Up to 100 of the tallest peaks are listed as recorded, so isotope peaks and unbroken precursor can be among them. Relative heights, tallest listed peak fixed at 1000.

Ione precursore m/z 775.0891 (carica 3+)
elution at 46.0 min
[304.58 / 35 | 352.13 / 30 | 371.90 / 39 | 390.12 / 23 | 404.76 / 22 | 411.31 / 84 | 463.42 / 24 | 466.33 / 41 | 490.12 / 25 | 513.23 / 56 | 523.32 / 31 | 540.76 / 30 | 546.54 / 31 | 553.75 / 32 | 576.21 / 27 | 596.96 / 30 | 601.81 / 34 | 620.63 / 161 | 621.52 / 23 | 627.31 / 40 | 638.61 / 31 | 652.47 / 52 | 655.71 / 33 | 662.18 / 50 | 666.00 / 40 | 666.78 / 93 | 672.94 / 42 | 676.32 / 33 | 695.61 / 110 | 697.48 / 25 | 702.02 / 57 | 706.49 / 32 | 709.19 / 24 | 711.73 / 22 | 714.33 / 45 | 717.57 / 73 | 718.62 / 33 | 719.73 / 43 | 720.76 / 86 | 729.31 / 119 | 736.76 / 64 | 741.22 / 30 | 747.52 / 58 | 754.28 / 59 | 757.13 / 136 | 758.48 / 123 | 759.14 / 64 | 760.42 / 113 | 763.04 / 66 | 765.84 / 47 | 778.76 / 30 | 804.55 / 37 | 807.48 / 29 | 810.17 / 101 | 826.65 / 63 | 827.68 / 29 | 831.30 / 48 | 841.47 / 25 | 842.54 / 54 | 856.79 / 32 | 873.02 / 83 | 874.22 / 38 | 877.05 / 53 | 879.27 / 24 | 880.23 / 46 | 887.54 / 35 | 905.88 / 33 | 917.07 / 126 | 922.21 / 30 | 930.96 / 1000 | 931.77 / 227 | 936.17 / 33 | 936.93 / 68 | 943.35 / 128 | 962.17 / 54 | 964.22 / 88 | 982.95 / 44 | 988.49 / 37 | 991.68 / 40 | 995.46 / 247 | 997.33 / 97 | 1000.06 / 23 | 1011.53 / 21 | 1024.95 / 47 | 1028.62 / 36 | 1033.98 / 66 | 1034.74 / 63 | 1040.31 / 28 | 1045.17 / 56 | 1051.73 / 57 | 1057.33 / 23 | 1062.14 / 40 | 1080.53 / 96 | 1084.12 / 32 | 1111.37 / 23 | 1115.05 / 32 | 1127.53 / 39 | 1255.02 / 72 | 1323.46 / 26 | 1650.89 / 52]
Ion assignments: 706.49: y6+; 807.48: y7+; 1650.89: y14+; 930.96: y16++; 995.46: y17++; 1080.53: y19++; 720.76: y19+++; 887.54: b8+; 760.42: y13-H2O++; 758.48: a7+
Proposed peptide: YGIEPLITLSHYETPLHLAR
Match probability: 0.99
Formula: C108H167N27O30; Precursor mass error: +3.5 ppm; Intensity explained: 28%; Bonds covered: 7 of 19; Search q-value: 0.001; Residues the ladder does not order: G2-I3, P5-L6, I7-T8, L9-E13, P15-R20

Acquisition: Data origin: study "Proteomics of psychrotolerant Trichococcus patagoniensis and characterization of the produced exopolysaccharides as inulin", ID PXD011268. Source species: Trichococcus patagoniensis. Conditions of this sample: strain: DSM 18806T; material: cells; treatment: growth at 30 °C; extract: French press lysate, in-gel tryptic digest; fraction: gel slice b. Digestion was done with trypsin. For these measurements the instrument was LTQ Orbitrap and fragmentation was done by CID. Fragment tolerance: 0.5 m/z.